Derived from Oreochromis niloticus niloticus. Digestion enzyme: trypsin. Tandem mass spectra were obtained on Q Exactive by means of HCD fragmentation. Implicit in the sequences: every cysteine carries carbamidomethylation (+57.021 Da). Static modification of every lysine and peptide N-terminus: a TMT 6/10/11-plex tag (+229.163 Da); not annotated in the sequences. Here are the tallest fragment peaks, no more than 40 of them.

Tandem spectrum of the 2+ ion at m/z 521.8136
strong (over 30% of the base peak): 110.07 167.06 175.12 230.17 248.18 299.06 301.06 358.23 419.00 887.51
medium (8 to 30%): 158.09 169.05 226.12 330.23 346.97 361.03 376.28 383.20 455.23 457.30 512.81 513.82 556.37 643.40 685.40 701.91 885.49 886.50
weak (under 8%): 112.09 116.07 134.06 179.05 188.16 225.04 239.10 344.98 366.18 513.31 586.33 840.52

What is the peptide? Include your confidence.
QVVSPQR
Est. probability: 98%

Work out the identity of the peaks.
imm(R-NH3) = 112.09; y1-NH3 = 158.09; y1 = 175.12; cleaved tag = 230.17; a1 = 330.23; b1 = 358.23; y3-NH3 = 383.20; b2 = 457.30; p-H2O^2+ = 512.81; p-NH3^2+ = 513.31; b3 = 556.37; y5 = 586.33; b4 = 643.40; y6 = 685.40

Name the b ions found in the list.
b1, b2, b3 and b4.

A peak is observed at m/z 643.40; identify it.
The m/z 643.40 peak is b4, meaning the first 4 residues (QVVS), charge 1+.

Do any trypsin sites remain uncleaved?
Count: 0.